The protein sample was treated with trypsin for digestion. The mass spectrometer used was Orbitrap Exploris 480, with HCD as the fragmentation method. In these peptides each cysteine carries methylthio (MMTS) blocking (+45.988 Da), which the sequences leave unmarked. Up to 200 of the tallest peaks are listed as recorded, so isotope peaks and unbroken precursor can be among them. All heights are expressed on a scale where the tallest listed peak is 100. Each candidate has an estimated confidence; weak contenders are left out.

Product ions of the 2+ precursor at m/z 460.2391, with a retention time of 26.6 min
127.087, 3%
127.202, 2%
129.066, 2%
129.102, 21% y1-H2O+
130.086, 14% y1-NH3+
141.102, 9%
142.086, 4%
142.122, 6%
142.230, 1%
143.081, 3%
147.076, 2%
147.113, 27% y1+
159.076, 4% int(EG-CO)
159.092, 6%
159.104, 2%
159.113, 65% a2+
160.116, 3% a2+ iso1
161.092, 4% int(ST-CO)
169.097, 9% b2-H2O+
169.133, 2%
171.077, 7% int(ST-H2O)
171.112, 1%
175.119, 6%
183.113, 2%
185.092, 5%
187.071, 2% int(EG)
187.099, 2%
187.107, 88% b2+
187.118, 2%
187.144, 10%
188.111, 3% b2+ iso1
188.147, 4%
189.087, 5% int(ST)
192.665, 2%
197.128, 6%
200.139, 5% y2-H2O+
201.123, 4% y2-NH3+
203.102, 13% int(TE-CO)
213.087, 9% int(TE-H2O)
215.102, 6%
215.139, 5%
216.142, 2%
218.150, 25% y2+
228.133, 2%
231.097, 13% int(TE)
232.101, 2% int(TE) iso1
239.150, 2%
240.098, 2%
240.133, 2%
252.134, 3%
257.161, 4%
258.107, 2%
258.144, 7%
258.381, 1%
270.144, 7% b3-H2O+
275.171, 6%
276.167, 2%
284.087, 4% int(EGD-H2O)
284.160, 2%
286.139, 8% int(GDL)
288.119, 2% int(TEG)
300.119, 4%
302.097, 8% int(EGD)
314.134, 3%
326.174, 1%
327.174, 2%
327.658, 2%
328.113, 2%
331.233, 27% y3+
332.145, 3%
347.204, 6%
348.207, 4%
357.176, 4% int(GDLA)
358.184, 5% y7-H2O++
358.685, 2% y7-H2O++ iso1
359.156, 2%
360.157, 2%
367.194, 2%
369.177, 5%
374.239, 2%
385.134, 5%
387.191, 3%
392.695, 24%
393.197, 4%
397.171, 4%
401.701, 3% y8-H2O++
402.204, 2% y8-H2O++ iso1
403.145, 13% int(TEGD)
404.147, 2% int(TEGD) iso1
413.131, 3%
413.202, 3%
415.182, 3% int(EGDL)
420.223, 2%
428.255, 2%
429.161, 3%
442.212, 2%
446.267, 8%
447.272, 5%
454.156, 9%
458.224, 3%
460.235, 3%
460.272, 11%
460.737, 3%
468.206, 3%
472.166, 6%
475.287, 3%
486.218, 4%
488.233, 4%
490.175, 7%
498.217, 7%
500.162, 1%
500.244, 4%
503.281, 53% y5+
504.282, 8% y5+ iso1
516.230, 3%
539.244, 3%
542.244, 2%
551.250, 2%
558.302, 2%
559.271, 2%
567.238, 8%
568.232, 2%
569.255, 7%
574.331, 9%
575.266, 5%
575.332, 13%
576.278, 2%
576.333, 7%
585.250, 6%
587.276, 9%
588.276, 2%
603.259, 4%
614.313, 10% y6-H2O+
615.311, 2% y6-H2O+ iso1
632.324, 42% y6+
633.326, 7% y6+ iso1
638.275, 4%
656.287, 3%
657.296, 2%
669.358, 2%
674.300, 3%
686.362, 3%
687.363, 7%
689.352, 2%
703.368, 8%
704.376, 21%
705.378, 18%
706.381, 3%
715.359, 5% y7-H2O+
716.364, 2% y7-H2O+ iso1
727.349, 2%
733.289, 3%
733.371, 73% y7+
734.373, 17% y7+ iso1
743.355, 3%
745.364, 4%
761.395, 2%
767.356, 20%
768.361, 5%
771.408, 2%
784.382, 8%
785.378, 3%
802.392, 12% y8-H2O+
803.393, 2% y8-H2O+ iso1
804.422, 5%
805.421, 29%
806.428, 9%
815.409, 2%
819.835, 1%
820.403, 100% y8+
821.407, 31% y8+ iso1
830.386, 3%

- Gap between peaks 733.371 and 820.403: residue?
  That is a gap of 87.032, so it matches serine (S) (residue mass 87.032).

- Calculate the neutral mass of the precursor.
  The expression (m/z − 1.00728) × 2 evaluates to 918.464 Da.

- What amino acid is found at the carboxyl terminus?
  Lysine, i.e. K.

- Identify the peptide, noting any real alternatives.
  VSTEGDLAK (prob. 0.99)
Probable second peptide in the scan: ITEQVATR [z=2] - 175.119 y1+, 215.139 b2+, 276.167 y2+, 347.204 y3+, 574.331 y5+, 703.368 y6+, 804.422 y7+